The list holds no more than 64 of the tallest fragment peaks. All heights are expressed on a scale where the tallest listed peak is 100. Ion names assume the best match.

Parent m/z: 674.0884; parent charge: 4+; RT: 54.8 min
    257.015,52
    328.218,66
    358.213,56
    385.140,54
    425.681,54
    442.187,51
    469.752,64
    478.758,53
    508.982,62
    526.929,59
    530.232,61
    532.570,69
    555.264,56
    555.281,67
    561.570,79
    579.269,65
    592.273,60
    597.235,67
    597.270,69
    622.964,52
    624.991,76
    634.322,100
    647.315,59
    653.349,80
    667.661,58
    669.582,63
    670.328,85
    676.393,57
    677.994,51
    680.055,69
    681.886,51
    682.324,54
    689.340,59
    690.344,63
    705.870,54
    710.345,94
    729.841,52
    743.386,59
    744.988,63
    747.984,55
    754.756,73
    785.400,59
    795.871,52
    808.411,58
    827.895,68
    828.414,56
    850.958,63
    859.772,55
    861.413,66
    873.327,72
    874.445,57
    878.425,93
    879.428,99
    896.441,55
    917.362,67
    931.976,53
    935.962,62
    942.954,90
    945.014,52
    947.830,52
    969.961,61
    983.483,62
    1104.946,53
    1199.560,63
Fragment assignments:
705.870  y12++
827.895  y14++
878.425  y15++
942.954  y16++
597.270  b5
710.345  b6
983.483  y17-H2O++
669.582  parent-H2O++++
Assignment: TQFYGIVETDEDNIIHSMVEKPK
Certainty: probable
Mods: none
Monoisotopic mass: 2692.3054 Da
Error: +7.1 ppm
Cleavages seen: 6 of 22
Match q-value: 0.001
Observed mass: 2692.324 Da

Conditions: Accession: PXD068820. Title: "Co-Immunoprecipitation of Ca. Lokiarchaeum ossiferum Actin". Species: Candidatus Lokiarchaeum ossiferum. The sample: material: formaldehyde-crosslinked cell lysate; treatment: IgG beads (control); extract: immunoprecipitation, on-bead digest. Enzyme used for proteolysis: trypsin. Acquired on timsTOF HT.